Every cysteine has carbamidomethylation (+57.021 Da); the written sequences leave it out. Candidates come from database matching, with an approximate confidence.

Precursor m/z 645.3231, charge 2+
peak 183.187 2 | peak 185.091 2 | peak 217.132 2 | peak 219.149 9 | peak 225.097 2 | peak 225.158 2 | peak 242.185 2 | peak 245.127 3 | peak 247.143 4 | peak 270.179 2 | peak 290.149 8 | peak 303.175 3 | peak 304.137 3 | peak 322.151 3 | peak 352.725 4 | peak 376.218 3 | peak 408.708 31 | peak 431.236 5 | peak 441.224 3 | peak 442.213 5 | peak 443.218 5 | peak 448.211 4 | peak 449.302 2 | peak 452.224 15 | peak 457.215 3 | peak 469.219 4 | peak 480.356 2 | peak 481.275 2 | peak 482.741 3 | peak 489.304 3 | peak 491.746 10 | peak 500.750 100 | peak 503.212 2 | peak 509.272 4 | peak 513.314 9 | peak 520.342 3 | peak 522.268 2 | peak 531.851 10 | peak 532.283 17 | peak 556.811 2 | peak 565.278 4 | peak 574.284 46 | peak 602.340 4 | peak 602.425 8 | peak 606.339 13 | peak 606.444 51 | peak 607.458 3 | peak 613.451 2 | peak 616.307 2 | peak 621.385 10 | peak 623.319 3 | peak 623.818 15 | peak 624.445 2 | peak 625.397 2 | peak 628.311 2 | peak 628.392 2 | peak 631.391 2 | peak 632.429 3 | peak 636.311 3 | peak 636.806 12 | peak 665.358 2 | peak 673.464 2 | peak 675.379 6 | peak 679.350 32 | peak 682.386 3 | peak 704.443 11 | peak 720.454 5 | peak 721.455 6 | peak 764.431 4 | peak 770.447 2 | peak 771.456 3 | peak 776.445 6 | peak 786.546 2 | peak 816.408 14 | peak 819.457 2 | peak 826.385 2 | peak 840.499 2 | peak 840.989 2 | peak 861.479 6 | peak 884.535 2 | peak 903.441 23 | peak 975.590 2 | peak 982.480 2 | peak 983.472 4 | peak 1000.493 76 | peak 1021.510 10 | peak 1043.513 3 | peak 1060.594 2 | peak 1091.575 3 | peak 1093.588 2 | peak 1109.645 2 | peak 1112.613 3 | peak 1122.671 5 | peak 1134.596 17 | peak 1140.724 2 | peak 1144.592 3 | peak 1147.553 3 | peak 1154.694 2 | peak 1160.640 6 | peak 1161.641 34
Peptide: [+43.0058]-VFPSHFTQQR
ID confidence: near certain, 99%
Chemical formula: C58H84N18O16
Monoisotopic mass: 1288.6313 Da
Precursor mass error: +0.3 ppm
Backbone bonds with an ion: 8 of 9
Protein: E3 ubiquitin-protein ligase HUWE1 (HUWE1, Q7Z6Z7)
Precursor neutral mass: 1288.632 Da
Stretches of unproven order: Q9-R10
Peak annotations:
  303.175 y2
  431.236 y3
  532.283 y4
  679.350 y5
  816.408 y6
  408.708 y6 2+
  903.441 y7
  452.224 y7 2+
  1000.493 y8
  500.750 y8 2+
  1147.553 y9
  574.284 y9 2+
  290.149 b2
  443.218 y7-H2O 2+
  982.480 y8-H2O
  983.472 y8-NH3
  491.746 y8-H2O 2+
  565.278 y9-H2O 2+
  636.311 parent-H2O 2+
  636.806 parent-NH3 2+
  185.091 int(PS)
  217.132 int(FP-CO)
  225.097 int(SH)
  245.127 int(FP)
  304.137 int(PSH-H2O)
  322.151 int(PSH)
  469.219 int(FPSH)

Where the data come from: Sample origin: Homo sapiens. Experimental condition: strain: BT-474; material: cultured breast cancer cells; extract: full proteome, hydrophilic strong anion exchange fractionation; fraction: 2. Digest: trypsin. Fragmentation mode: HCD.